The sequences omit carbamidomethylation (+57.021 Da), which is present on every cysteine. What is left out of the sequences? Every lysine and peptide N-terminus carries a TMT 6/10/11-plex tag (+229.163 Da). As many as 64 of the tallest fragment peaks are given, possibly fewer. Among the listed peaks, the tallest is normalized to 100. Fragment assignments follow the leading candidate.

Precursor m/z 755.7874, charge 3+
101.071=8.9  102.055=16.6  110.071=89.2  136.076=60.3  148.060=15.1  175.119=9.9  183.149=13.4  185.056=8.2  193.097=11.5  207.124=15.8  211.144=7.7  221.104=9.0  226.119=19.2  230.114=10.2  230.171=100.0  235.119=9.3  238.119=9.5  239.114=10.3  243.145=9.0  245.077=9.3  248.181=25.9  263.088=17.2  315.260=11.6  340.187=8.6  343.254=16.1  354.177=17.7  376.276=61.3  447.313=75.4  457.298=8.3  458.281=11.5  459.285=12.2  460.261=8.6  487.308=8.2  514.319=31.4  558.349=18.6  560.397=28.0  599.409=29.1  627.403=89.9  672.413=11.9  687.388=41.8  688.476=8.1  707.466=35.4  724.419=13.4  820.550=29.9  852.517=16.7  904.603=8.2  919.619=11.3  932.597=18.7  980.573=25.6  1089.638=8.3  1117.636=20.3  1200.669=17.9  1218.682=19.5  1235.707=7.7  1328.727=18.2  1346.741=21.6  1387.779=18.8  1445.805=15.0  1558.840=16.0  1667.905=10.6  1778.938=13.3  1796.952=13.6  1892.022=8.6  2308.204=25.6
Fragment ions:
y1 +K 376.276
y2 +A 447.313
y3 +I 560.397
y4 +F 707.466
y5 +L 820.550
y6 +V 919.619
b1 +I 343.254
b2 +N 457.298
b3 +G 514.319
b4 +I 627.403
b6 +PQ 852.517
b7 +Q 980.573
b8 +H 1117.636
b9 +T 1218.682
b10 +Q 1346.741
b11 +V 1445.805
b9-H2O 1200.669
b10-H2O 1328.727
a1 315.260
a4 599.409
a8 1089.638
internal IP-CO 183.149
internal IP 211.144
internal HT-H2O 221.104
internal PQ 226.119
internal TQ 230.114
internal HT 239.114
internal PQQ 354.177
Imm-Q 101.071
Imm-H 110.071
whole tag 230.171
Leading candidate: INGIPQQHTQVLFIAK
Match confidence: firm
PTMs: only the fixed ones
Chemical formula: C99[13C]8H175N25[15N]2O26
Calculated monoisotopic mass: 2264.3411 Da
Explained intensity: 64%
Bond coverage: 14 of 15
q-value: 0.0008
Protein: Cell adhesion molecule CEACAM5 (CEACAM5, P06731)
Position in protein: 629-644
Species: Homo sapiens
Order not fixed by the main ion series: P5-Q6

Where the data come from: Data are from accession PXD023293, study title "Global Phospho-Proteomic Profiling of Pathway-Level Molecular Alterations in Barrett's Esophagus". Origin (species): Homo sapiens. Experimental condition: material: esophageal biopsy; multiplexed: Barrett's esophagus, paired adjacent normal and non-Barrett's control biopsies. For digestion, trypsin was used. Run on Q Exactive HF-X. Peaks come from MaxQuant's processed lists, in which most multiply charged fragments are given as 1+.